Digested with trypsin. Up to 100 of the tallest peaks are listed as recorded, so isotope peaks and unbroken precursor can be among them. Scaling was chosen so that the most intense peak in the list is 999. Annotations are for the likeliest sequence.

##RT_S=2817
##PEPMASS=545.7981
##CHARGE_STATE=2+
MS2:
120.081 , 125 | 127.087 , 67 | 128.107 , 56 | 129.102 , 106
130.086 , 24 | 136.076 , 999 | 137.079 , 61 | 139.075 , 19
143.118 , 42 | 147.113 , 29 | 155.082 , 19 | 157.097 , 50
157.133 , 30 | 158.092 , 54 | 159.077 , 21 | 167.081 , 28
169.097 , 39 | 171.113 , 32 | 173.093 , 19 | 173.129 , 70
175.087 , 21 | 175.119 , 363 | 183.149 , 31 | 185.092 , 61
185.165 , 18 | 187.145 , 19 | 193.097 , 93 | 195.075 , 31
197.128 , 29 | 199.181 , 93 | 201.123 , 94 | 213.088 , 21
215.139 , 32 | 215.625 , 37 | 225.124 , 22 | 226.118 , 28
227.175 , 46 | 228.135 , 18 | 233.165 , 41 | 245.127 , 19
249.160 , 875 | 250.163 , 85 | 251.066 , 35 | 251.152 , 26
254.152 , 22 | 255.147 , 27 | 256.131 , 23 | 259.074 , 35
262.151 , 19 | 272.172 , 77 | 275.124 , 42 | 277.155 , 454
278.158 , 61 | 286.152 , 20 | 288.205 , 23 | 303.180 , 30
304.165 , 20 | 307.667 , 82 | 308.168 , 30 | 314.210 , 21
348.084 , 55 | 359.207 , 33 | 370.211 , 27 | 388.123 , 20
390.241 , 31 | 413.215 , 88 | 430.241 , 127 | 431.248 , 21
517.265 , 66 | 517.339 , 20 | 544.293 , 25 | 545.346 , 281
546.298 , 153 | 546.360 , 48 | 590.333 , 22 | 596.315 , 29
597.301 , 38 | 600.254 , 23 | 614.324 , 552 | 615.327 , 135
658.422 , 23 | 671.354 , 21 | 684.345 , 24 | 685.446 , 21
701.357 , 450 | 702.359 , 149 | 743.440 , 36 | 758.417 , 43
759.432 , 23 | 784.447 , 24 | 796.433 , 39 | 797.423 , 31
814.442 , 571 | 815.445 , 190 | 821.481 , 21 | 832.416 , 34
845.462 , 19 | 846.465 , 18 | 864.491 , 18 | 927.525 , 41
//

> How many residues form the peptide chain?
Its length is 10 residues.

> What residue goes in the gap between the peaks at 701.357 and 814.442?
The gap amounts to 113.085; the matching residue is leucine or isoleucine (L/I) at residue mass 113.084.

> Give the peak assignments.
y1 +R 175.119; y2 +S 262.151; y4 +PA 430.241; y6 +PS 614.324; y6++ 307.667; y7 +S 701.357; y8 +L 814.442; y9 +L 927.525; b2 +YL 277.155; b3 +L 390.241; y1-NH3 158.092; y2-NH3 245.127; y4-NH3 413.215; y6-H2O 596.315; y6-NH3 597.301; y8-H2O 796.433; y8-NH3 797.423; a2 249.160; SP-CO internal 157.097; AS internal 159.077; SP-H2O internal 167.081; PA internal 169.097; LS-CO internal 173.129; SP internal 185.092; LL-CO internal 199.181; LS internal 201.123; LL internal 227.175; SPA internal 256.131; LLS internal 314.210; imm(Y) 136.076; imm(Y) 13C 137.079; a2 13C 250.163; b2 13C 278.158; y6++ 13C 308.168; y4 13C 431.248; y6 13C 615.327; y7 13C 702.359; y8 13C 815.445

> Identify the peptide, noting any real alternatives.
YLLSPSPASR (prob. 0.99)